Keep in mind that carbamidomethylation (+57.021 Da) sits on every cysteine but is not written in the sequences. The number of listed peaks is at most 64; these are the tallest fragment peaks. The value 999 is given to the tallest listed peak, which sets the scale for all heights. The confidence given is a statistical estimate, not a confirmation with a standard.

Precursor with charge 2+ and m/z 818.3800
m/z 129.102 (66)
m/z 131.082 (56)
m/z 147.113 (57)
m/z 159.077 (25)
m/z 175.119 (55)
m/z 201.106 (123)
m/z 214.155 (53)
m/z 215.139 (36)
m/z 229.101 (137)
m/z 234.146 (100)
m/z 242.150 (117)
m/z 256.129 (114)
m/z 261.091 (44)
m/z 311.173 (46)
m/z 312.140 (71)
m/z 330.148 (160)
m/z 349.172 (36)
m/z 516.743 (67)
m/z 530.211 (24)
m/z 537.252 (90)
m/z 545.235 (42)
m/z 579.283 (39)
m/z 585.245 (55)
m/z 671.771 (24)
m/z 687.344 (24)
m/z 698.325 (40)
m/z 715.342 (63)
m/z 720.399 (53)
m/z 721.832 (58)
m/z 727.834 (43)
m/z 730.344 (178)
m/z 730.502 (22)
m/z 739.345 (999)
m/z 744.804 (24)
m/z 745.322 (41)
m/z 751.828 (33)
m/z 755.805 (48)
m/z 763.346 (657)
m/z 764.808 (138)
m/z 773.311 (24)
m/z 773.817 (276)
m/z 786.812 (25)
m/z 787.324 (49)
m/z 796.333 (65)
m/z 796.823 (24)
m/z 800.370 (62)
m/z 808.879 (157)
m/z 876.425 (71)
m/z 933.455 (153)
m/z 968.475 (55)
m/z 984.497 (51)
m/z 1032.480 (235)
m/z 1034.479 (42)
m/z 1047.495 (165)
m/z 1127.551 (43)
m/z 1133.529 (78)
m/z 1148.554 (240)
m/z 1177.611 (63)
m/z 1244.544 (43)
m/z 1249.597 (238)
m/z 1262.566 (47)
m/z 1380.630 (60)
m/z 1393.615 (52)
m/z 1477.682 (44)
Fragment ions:
129.10,y1-H2O
131.08,a2
147.11,y1
159.08,b2
201.11,internal PM-CO
229.10,internal PM
234.15,y2
256.13,b3
312.14,internal PMT-H2O
330.15,internal PMT
349.17,y3
530.21,internal PESTD
537.25,y5
545.24,internal PMTTN
730.34,y14-H2O^2+
739.35,y14^2+
763.35,y7
876.43,y8
933.46,y9
1047.50,y10
1148.55,y11
1249.60,y12
1380.63,y13
1477.68,y14
Leading candidate: SAPMTTNGLPESTDSK
Posterior probability: 99%
Molecular formula: C66H110N18O28S; Calculated monoisotopic mass: 1634.7458 Da; Intensity explained: 61%; Backbone bonds with an ion: 12 of 15; From protein: Serine/threonine-protein phosphatase 4 regulatory subunit 2 (PPP4R2, Q9NY27); Precursor neutral mass: 1634.745 Da

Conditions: Biological source: Homo sapiens. The method of fragmentation was HCD.